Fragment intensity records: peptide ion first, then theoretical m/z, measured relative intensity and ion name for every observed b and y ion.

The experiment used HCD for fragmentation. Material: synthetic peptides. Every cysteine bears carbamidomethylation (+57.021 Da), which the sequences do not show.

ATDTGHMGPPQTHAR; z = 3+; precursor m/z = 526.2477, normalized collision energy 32
994.489 ... 33 [y9]
863.448 ... 54 [y8]
806.427 ... 34 [y7]
771.309 ... 22 [b8]
753.349 ... 36 [y14 2+]
714.288 ... 4 [b7]
709.374 ... 49 [y6]
702.826 ... 100 [y13 2+]
645.312 ... 51 [y12 2+]
612.321 ... 20 [y5]
594.788 ... 19 [y11 2+]
583.247 ... 6 [b6]
566.277 ... 22 [y10 2+]
497.748 ... 11 [y9 2+]
484.263 ... 41 [y4]
434.685 ... 5 [b9 2+]
432.228 ... 8 [y8 2+]
403.717 ... 20 [y7 2+]
383.215 ... 20 [y3]
355.191 ... 6 [y6 2+]
288.119 ... 7 [b3]
246.156 ... 10 [y2]
242.635 ... 5 [y4 2+]
175.119 ... 13 [y1]
173.092 ... 35 [b2]

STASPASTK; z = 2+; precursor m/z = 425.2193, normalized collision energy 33
762.399 ... 4 [y8]
661.352 ... 83 [y7]
590.314 ... 60 [y6]
503.282 ... 100 [y5]
444.209 ... 2 [b5]
406.230 ... 12 [y4]
347.156 ... 2 [b4]
335.193 ... 35 [y3]
295.661 ... 3 [y6 2+]
260.124 ... 4 [b3]
252.145 ... 15 [y5 2+]
248.160 ... 17 [y2]
189.087 ... 33 [b2]
147.113 ... 22 [y1]

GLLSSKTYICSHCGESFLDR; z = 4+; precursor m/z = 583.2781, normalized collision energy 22
890.903 ... 2 [b16 2+]
872.875 ... 1 [y14 2+]
850.467 ... 2 [b8]
847.387 ... 2 [b15 2+]
823.394 ... 1 [y7]
822.351 ... 2 [y13 2+]
740.819 ... 4 [y12 2+]
720.666 ... 100 [y18 3+]
684.277 ... 7 [y11 2+]
682.972 ... 54 [y17 3+]
653.961 ... 11 [y16 3+]
637.330 ... 2 [y5]
624.950 ... 1 [y15 3+]
604.262 ... 2 [y10 2+]
562.294 ... 1 [b10 2+]
560.746 ... 1 [y9 2+]
550.298 ... 1 [y4]
494.215 ... 1 [y12 3+]
403.230 ... 3 [y3]
319.169 ... 1 [y5 2+]
290.146 ... 1 [y2]
284.197 ... 3 [b3]
275.653 ... 1 [y4 2+]
175.119 ... 1 [y1]
171.113 ... 9 [b2]

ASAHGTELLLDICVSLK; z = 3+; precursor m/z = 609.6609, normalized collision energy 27
1108.563 ... 13 [b11]
1060.607 ... 6 [y9]
947.523 ... 58 [y8]
880.452 ... 74 [b9]
834.439 ... 100 [y7]
767.368 ... 82 [b8]
719.412 ... 31 [y6]
654.284 ... 20 [b7]
606.328 ... 35 [y5]
554.785 ... 5 [b11 2+]
474.265 ... 11 [y8 2+]
446.297 ... 4 [y4]
440.730 ... 17 [b9 2+]
384.188 ... 5 [b8 2+]
360.210 ... 3 [y6 2+]
347.229 ... 13 [y3]
260.197 ... 3 [y2]
147.113 ... 20 [y1]

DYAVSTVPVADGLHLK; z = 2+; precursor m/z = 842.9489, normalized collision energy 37
1335.763 ... 5 [y13]
1236.695 ... 10 [y12]
1149.663 ... 5 [y11]
1048.615 ... 5 [y10]
949.547 ... 67 [y9]
753.425 ... 18 [y7]
682.388 ... 25 [y6]
567.361 ... 31 [y5]
510.340 ... 5 [y4]
475.277 ... 4 [y9 2+]
449.203 ... 25 [b4]
397.256 ... 26 [y3]
350.135 ... 98 [b3]
279.098 ... 100 [b2]
260.197 ... 7 [y2]
147.113 ... 10 [y1]

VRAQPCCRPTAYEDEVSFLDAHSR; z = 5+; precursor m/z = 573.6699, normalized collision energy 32
1031.527 ... 6 [y9]
932.458 ... 37 [y8]
917.404 ... 32 [b15 2+]
852.883 ... 56 [b14 2+]
845.426 ... 18 [y7]
795.369 ... 33 [b13 2+]
730.848 ... 63 [b12 2+]
702.823 ... 4 [y12 2+]
698.358 ... 56 [y6]
649.316 ... 100 [b11 2+]
638.302 ... 15 [y11 2+]
613.798 ... 22 [b10 2+]
585.274 ... 73 [y5]
580.788 ... 6 [y10 2+]
516.267 ... 26 [y9 2+]
514.747 ... 11 [b8 2+]
470.247 ... 43 [y4]
466.733 ... 59 [y8 2+]
455.272 ... 19 [b4]
433.213 ... 5 [b11 3+]
423.217 ... 23 [y7 2+]
399.210 ... 16 [y3]
349.683 ... 25 [y6 2+]
327.214 ... 4 [b3]
293.141 ... 4 [y5 2+]
262.151 ... 14 [y2]
235.627 ... 4 [y4 2+]
200.109 ... 4 [y3 2+]
175.119 ... 22 [y1]

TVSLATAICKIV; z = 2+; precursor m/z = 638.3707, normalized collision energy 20
1158.655 ... 16 [b11]
1075.618 ... 52 [y10]
1045.571 ... 61 [b10]
988.586 ... 7 [y9]
917.476 ... 15 [b9]
875.502 ... 23 [y8]
804.465 ... 31 [y7]
757.445 ... 15 [b8]
703.417 ... 15 [y6]
644.361 ... 12 [b7]
632.380 ... 21 [y5]
579.831 ... 74 [b11 2+]
573.324 ... 16 [b6]
538.313 ... 10 [y10 2+]
523.289 ... 100 [b10 2+]
519.296 ... 22 [y4]
494.797 ... 2 [y9 2+]
472.277 ... 21 [b5]
401.239 ... 6 [b4]
359.265 ... 11 [y3]
288.155 ... 11 [b3]
231.170 ... 22 [y2]
201.123 ... 46 [b2]
118.086 ... 9 [y1]

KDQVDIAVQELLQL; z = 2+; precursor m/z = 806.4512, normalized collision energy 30
1352.742 ... 54 [b12]
1239.658 ... 76 [b11]
1126.574 ... 88 [b10]
869.473 ... 71 [b8]
770.404 ... 49 [b7]
740.904 ... 33 [b13 2+]
699.367 ... 50 [b6]
620.333 ... 38 [b11 2+]
586.283 ... 27 [b5]
563.791 ... 100 [b10 2+]
499.269 ... 39 [b9 2+]
471.256 ... 23 [b4]
435.240 ... 17 [b8 2+]
373.245 ... 20 [y3]
372.188 ... 13 [b3]
260.160 ... 100 [y2]
132.102 ... 24 [y1]

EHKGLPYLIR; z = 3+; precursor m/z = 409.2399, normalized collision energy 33
959.604 ... 1 [y8]
831.509 ... 4 [y7]
825.425 ... 1 [b7]
774.487 ... 1 [y6]
661.403 ... 42 [y5]
564.350 ... 98 [y4]
548.835 ... 1 [y9 2+]
480.305 ... 1 [y8 2+]
452.225 ... 13 [b4]
413.216 ... 1 [b7 2+]
401.287 ... 100 [y3]
395.204 ... 3 [b3]
331.205 ... 32 [y5 2+]
288.203 ... 38 [y2]
267.109 ... 15 [b2]
201.147 ... 1 [y3 2+]
175.119 ... 39 [y1]

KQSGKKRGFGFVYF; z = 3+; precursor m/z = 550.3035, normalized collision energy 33
1320.754 ... 1 [b12]
1221.685 ... 1 [b11]
1017.595 ... 1 [b9]
760.904 ... 1 [y13 2+]
742.412 ... 33 [b13 2+]
696.875 ... 1 [y12 2+]
660.880 ... 100 [b12 2+]
653.359 ... 2 [y11 2+]
611.346 ... 37 [b11 2+]
537.812 ... 2 [b10 2+]
529.309 ... 2 [b5]
509.301 ... 1 [b9 2+]
401.214 ... 1 [b4]
344.193 ... 1 [b3]
329.150 ... 31 [y2]
265.158 ... 2 [b5 2+]
257.161 ... 3 [b2]
166.086 ... 62 [y1]

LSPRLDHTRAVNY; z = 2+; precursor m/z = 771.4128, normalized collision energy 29
1088.548 ... 10 [y9]
975.464 ... 7 [y8]
920.495 ... 2 [b8]
860.437 ... 90 [y7]
819.447 ... 5 [b7]
723.378 ... 5 [y6]
714.871 ... 5 [y12 2+]
682.388 ... 100 [b6]
680.876 ... 31 [b12 2+]
671.355 ... 21 [y11 2+]
623.854 ... 8 [b11 2+]
622.331 ... 3 [y5]
574.320 ... 7 [b10 2+]
567.361 ... 2 [b5]
538.802 ... 14 [b9 2+]
454.277 ... 7 [b4]
410.227 ... 1 [b7 2+]
296.124 ... 5 [y2]
201.123 ... 4 [b2]
182.081 ... 1 [y1]

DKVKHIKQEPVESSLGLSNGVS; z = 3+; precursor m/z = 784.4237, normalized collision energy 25
1123.611 ... 3 [b21 2+]
1074.076 ... 68 [b20 2+]
1045.566 ... 9 [b19 2+]
988.544 ... 11 [b18 2+]
945.028 ... 28 [b17 2+]
888.486 ... 16 [b16 2+]
859.975 ... 10 [b15 2+]
803.433 ... 4 [b14 2+]
759.917 ... 2 [b13 2+]
746.404 ... 2 [y8]
721.436 ... 2 [b6]
716.401 ... 100 [b12 2+]
651.880 ... 3 [b11 2+]
553.819 ... 6 [b9 2+]
471.293 ... 2 [b4]
463.215 ... 2 [y5]
343.198 ... 1 [b3]
262.140 ... 1 [y3]
244.129 ... 2 [b2]
205.118 ... 4 [y2]
106.050 ... 2 [y1]

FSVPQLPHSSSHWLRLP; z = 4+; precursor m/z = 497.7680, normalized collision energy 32
1082.574 ... 15 [y9]
995.542 ... 7 [y8]
827.944 ... 24 [y14 2+]
821.478 ... 8 [y6]
779.418 ... 13 [y13 2+]
715.389 ... 48 [y12 2+]
684.419 ... 21 [y5]
658.847 ... 89 [y11 2+]
610.320 ... 34 [y10 2+]
552.299 ... 100 [y14 3+]
541.791 ... 8 [y9 2+]
498.340 ... 13 [y4]
498.275 ... 21 [y8 2+]
411.243 ... 5 [y6 2+]
235.108 ... 24 [b2]
229.155 ... 5 [y2]
116.071 ... 7 [y1]

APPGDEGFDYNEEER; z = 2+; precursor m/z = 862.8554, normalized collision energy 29
1556.614 ... 42 [y13]
1459.561 ... 6 [y12]
1402.539 ... 3 [y11]
1287.512 ... 7 [y10]
1158.470 ... 9 [y9]
1101.448 ... 3 [y8]
954.380 ... 5 [y7]
886.358 ... 1 [b9]
839.353 ... 9 [y6]
827.337 ... 100 [y14 2+]
778.810 ... 28 [y13 2+]
771.331 ... 1 [b8]
676.290 ... 2 [y5]
624.262 ... 1 [b7]
567.241 ... 2 [b6]
562.247 ... 1 [y4]
438.198 ... 2 [b5]
433.204 ... 2 [y3]
323.171 ... 1 [b4]
304.162 ... 3 [y2]
266.150 ... 2 [b3]
175.119 ... 2 [y1]
169.097 ... 18 [b2]